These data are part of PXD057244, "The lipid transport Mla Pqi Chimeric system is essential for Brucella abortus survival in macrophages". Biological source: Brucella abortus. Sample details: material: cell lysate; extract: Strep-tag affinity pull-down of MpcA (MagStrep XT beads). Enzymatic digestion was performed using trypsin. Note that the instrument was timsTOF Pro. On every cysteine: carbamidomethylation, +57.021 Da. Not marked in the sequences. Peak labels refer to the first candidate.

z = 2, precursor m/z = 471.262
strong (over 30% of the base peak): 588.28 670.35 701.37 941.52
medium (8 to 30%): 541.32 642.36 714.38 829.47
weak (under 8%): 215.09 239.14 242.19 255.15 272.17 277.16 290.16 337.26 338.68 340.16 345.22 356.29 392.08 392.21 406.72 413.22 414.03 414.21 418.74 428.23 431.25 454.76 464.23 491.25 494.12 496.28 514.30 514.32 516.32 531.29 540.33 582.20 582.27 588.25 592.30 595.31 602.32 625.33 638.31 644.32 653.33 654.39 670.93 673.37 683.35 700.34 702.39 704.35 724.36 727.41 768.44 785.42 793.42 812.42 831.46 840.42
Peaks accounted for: {"255.15": "y2-NH3", "272.17": "y2", "428.23": "b4", "496.28": "y4-H2O", "514.30": "y4", "541.32": "b5", "625.33": "y5-H2O", "642.36": "a6", "653.33": "b6-NH3", "670.35": "b6", "714.38": "y6", "941.52": "prec"}
Likeliest peptide: ARAELEPR - high, 95%
Calculated monoisotopic mass: 940.5090 Da | Bond coverage: 4 of 7 | Residues the ladder does not order: A1-R2, A3-E4, P7-R8